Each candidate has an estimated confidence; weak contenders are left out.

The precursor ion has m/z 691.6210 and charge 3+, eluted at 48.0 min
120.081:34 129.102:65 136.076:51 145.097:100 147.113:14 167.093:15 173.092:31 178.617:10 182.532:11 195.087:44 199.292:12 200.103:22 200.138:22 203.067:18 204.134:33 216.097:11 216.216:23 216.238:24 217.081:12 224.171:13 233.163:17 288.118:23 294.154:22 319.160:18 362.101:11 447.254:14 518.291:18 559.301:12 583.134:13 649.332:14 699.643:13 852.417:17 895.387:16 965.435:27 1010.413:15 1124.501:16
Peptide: TADSDEEMALDDMMAKDGK 0.99
Modifications: none; Chemical formula: C81H133N21O36S3; Precursor error: +1.3 ppm; Explained intensity: 45%; Precursor neutral mass: 2071.841 Da; Order not shown by the fragments: T1-A2, S4-L10, D12-M13
Annotation: 129.102 -> y1-H2O, 145.097 -> a2, 147.113 -> y1, 173.092 -> b2, 204.134 -> y2, 288.118 -> b3, 319.160 -> y3, 362.101 -> int DDM, 447.254 -> y4, 518.291 -> y5, 649.332 -> y6, 895.387 -> y8, 1010.413 -> y9

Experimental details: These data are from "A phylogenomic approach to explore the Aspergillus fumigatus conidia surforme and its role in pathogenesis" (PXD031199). Sample conditions: material: conidial surface peptides (trypsin shaving); medium: potato dextrose agar. Protein digestion was performed with trypsin. What were the spectra measured on? Q Exactive HF.